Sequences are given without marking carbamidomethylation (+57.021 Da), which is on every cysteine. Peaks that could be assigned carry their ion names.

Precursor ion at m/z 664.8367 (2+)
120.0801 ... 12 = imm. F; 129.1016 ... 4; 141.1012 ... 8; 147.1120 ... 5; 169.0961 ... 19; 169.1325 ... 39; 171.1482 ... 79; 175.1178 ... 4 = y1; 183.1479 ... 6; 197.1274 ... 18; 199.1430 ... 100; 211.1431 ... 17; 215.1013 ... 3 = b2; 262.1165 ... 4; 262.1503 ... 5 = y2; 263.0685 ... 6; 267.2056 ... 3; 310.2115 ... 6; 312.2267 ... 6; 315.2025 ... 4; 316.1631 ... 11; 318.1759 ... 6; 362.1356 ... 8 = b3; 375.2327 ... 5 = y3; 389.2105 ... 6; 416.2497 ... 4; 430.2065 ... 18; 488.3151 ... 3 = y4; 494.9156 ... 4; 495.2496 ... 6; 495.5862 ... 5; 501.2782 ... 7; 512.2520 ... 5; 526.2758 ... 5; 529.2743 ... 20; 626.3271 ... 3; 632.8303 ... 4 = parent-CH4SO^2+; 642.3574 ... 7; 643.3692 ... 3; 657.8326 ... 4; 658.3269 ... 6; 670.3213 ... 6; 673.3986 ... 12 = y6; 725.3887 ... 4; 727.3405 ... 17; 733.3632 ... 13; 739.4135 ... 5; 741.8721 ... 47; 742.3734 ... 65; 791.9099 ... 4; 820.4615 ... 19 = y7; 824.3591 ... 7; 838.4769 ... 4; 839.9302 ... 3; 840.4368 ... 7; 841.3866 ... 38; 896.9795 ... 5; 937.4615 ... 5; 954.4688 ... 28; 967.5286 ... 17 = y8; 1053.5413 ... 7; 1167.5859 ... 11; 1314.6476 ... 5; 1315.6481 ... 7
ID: VDM[+15.9949]FFNALISR
Confidence in the match: 90%
Alternative assignments: -
Modifications: oxidation on M3
Formula: C60H93N15O17S
Theoretical neutral mass: 1327.6595 Da
Precursor mass error: -0.5 ppm
Explained intensity: 11%
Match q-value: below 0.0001
Protein: UNC-45 (unc-45, G5EG62)
Species: Caenorhabditis elegans
Neutral mass: 1327.659 Da

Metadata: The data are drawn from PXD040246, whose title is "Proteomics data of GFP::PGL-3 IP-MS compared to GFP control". Taxon: Caenorhabditis elegans. Experimental condition: material: embryos; treatment: heat stress (26 °C); extract: GFP-Trap immunoprecipitation. The proteins had been digested by trypsin. Mass spectrometer Orbitrap Exploris 480, fragmentation HCD.